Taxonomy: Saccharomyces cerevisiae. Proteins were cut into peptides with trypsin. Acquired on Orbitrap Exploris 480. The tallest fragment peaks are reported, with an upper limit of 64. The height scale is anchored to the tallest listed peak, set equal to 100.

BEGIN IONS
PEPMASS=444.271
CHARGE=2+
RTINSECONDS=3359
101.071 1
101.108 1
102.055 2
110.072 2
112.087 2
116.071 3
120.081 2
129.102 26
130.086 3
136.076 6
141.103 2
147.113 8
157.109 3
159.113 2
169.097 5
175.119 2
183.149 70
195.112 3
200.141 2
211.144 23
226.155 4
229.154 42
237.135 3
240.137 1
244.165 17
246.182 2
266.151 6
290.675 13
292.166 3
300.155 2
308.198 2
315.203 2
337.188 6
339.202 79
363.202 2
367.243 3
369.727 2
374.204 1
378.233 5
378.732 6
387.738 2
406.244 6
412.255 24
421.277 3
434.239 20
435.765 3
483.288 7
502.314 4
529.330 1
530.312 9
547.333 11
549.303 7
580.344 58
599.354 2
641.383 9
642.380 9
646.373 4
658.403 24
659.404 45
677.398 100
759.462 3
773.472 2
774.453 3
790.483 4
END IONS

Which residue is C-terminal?
Lysine (K).

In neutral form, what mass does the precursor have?
Mass (neutral) 886.527 Da, computed as (m/z − 1.00728) × 2.

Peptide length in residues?
Peptide length = 9 residues.

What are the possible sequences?
PLPPAPAPK
Confidence in the match: secure, 99%

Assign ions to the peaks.
- y1, 147.11
- y2, 244.17
- y3, 315.20
- y4, 412.26
- y5, 483.29
- y6, 580.34
- y6²⁺, 290.68
- y7, 677.40
- y7²⁺, 339.20
- y8, 790.48
- b2, 211.14
- b3, 308.20
- y1-H2O, 129.10
- y1-NH3, 130.09
- y2-H2O, 226.16
- a2, 183.15
- int. PA-CO, 141.10
- int. PA, 169.10
- int. PP, 195.11
- int. PPA, 266.15
- int. PAPA, 337.19
- int. PPAP, 363.20
- int. PPAPA, 434.24
- immonium K, 101.11

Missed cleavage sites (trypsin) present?
None were missed.

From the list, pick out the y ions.
y1, y2, y3, y4, y5, y6, y7 and y8.